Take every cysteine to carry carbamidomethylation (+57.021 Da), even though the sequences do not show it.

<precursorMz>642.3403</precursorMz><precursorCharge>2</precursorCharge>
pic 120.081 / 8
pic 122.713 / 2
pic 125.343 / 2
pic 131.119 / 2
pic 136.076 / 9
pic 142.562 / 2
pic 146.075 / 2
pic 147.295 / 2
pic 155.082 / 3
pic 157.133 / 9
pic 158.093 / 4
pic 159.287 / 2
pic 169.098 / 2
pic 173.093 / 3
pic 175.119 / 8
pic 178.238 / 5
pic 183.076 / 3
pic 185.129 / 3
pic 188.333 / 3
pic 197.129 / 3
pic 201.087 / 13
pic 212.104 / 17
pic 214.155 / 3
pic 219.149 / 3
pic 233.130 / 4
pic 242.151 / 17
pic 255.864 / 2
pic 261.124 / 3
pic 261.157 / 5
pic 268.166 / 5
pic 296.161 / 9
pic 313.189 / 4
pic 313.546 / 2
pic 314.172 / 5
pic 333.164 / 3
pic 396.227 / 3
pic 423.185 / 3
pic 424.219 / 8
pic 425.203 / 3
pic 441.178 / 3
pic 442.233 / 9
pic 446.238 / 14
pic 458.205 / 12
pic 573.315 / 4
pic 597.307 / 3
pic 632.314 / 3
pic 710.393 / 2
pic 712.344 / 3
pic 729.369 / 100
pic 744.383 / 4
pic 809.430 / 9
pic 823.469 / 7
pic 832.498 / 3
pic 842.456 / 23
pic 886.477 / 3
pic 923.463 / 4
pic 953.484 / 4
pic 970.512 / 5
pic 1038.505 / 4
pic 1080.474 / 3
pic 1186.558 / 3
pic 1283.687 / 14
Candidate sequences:
1. EALQLPWGQGGK [0.99]
Modifications: none | Elemental formula: C58H90N16O17 | Theoretical neutral mass: 1282.6670 Da | Backbone bonds with an ion: 7 of 11 | Protein match: Endoribonuclease Dicer-like (LOC113506323, A0A7E5WVW5) | Residues: 54-65 | Taxon: Trichoplusia ni | Precursor neutral mass: 1282.666 Da | Order taken from the database: E1-A2, G8-Q9, G10-K12
Peak assignments:
  157.133 internal AL-28
  173.093 a2
  183.076 b2-18
  185.129 internal AL
  201.087 b2
  214.155 internal LQ-28
  242.151 internal LQ
  261.157 y3
  296.161 b3-18
  313.189 internal ALQ
  314.172 b3
  424.219 b4-18
  425.203 b4-17
  442.233 b4
  446.238 y5
  632.314 y6
  712.344 y7-17
  729.369 y7
  842.456 y8
  953.484 y9-17
  970.512 y9
  1283.687 prec

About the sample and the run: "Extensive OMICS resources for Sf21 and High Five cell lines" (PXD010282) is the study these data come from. The study covers Spodoptera frugiperda and Trichoplusia ni. Sample details: strain: High Five; material: cells; extract: tryptic peptides, high pH reversed-phase prefractionated; method: MaxQuant Andromeda peak list, HCD FTMS. Proteolytic enzyme: trypsin. Peaks come from MaxQuant's processed lists, in which most multiply charged fragments are given as 1+.